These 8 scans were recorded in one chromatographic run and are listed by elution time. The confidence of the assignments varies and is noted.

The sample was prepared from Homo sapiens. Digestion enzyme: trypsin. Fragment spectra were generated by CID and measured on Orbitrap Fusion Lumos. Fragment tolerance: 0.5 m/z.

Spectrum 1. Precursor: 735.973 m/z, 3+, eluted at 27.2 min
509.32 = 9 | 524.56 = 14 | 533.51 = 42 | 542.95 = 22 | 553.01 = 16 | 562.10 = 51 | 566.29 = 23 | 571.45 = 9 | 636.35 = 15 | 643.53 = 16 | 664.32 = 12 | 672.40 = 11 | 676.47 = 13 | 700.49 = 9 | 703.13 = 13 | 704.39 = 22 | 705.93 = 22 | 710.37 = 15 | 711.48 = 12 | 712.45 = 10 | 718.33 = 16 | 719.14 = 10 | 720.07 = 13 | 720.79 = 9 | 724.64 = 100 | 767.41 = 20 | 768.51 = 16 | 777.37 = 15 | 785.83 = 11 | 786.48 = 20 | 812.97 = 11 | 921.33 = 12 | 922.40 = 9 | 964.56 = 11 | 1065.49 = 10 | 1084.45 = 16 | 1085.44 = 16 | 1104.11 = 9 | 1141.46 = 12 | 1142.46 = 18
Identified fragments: nothing assigned
Ranked matches: none found

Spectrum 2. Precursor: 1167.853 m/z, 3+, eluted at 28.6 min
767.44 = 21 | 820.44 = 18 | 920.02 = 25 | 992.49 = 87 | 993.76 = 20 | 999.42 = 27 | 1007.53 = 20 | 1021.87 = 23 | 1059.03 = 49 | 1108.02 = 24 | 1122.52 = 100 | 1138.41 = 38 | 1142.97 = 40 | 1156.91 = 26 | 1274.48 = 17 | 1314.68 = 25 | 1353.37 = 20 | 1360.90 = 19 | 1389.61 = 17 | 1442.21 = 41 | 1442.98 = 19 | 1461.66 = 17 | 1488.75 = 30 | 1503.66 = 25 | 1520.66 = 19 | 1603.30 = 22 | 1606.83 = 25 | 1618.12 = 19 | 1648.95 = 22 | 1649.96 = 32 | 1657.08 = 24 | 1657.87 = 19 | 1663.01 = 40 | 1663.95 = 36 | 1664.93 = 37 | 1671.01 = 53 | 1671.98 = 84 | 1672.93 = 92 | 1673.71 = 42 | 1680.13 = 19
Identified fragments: nothing assigned
Ranked matches: none found

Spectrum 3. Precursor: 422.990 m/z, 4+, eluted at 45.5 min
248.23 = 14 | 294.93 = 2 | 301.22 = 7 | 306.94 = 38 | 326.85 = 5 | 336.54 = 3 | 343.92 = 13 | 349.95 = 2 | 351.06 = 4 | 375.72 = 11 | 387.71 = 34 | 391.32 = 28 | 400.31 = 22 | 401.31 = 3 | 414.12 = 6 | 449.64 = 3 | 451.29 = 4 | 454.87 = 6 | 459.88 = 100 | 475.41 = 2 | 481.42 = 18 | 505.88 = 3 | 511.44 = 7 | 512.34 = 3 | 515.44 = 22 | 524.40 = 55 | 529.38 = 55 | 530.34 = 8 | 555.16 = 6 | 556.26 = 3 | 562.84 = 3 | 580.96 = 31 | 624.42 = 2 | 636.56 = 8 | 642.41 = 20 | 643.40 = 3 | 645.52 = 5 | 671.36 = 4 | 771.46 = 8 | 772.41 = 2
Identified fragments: nothing assigned
Ranked matches: unidentified

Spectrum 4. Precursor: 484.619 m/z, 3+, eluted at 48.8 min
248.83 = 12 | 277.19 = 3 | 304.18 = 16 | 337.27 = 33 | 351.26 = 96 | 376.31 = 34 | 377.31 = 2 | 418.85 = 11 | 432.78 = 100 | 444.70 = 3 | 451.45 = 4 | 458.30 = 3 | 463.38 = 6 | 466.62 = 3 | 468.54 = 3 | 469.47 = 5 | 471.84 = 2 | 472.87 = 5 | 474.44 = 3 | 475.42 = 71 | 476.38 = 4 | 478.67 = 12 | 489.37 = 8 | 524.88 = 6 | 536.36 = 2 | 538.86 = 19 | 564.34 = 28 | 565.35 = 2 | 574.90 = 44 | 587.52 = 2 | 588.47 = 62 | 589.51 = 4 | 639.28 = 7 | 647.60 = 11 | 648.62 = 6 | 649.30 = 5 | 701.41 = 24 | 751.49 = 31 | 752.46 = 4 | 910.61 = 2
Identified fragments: 376.31 -> y1; 475.42 -> y2; 588.47 -> y3; 751.49 -> y4; 564.34 -> b3; 701.41 -> b4; 351.26 -> b4^2; 432.78 -> b5^2; 489.37 -> b6^2; 538.86 -> b7^2; 536.36 -> a3; 478.67 -> precursor-H2O^3; 377.31 -> y1 isotope; 476.38 -> y2 isotope; 565.35 -> b3 isotope; 589.51 -> y3 isotope; 752.46 -> y4 isotope
Ranked matches:
1. [+229.1629]-GNYHYLVK[+229.1629] | probable, 90%

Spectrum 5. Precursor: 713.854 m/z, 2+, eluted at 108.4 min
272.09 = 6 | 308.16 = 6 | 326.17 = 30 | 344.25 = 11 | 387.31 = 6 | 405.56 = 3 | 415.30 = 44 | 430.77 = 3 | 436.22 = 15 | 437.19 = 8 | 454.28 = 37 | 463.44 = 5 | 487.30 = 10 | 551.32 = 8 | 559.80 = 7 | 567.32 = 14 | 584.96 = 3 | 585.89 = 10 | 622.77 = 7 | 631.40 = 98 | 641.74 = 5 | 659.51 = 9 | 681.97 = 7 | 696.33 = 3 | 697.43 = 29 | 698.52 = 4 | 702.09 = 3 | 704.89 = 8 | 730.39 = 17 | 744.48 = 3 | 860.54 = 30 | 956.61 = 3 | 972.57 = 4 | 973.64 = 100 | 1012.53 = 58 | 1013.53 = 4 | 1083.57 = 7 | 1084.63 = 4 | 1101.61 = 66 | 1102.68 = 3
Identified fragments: nothing assigned
Ranked matches: no peptide assigned

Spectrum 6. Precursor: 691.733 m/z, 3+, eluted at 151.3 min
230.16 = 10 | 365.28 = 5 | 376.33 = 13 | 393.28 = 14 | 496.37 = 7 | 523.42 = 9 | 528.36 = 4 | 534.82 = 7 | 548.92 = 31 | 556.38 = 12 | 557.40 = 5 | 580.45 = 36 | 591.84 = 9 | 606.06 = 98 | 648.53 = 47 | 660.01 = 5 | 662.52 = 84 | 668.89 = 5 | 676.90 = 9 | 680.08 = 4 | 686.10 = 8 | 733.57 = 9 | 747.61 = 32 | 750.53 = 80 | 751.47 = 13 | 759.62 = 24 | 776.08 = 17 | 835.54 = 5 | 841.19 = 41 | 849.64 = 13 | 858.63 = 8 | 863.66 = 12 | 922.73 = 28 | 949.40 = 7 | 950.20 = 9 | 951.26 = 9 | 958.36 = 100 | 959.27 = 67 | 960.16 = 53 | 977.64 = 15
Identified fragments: nothing assigned
Ranked matches: not identified

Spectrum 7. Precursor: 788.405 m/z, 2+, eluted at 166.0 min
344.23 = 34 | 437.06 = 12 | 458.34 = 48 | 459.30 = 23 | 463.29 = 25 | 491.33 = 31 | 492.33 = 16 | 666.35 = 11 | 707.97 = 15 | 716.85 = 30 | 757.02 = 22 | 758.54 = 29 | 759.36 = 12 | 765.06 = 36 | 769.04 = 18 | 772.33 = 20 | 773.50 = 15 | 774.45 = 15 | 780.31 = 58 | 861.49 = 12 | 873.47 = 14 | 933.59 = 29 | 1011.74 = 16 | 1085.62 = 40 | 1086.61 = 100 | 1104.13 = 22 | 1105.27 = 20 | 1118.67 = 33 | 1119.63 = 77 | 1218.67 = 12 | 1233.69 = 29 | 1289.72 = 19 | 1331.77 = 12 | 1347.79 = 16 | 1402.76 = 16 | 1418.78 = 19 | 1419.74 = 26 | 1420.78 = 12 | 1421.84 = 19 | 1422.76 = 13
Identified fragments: nothing assigned
Ranked matches: none found

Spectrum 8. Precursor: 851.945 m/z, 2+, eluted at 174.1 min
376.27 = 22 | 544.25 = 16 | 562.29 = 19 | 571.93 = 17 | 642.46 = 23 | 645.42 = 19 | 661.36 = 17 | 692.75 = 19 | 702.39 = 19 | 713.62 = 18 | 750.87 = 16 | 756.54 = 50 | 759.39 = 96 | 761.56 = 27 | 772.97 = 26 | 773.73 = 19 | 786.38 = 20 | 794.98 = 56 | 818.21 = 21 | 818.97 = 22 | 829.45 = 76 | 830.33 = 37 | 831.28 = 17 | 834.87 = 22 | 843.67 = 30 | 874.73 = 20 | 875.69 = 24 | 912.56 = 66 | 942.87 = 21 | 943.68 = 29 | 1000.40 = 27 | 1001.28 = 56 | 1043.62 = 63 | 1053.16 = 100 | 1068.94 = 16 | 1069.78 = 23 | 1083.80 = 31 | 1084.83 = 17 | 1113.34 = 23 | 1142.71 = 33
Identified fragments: nothing assigned
Ranked matches: no peptide assigned